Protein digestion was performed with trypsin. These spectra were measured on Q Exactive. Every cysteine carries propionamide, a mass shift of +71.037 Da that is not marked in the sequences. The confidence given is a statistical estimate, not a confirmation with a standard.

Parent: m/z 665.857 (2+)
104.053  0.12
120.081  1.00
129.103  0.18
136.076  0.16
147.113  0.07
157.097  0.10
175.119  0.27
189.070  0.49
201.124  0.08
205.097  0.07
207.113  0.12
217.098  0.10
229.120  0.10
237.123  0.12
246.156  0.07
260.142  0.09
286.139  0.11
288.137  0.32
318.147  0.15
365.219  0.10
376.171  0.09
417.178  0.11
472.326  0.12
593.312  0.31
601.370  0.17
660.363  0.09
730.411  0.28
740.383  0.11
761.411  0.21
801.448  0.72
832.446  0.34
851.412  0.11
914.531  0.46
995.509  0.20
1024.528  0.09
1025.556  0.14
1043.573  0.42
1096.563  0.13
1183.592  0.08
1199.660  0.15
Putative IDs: {"MGVELAEELLAR": 0.99}
Measured neutral mass: 1329.699 Da
Annotation:
Imm-M 104.053
internal GV-CO 129.103
internal GV 157.097
y1 175.119
b2 189.070
internal VE-CO 201.124
internal VE 229.120
y2 246.156
a3 260.142
internal GVE 286.139
b3 288.137
b4 417.178
y4 472.326
y5 601.370
y6 730.411
y7 801.448
y8 914.531
y9-H2O 1025.556
y9 1043.573
y11 1199.660
Probably mixed in: GTFGVQFPMFAK/2 at m/z 665.34, with y1 147.113, y3 365.219, y5 593.312, y6 740.383, y9 1024.528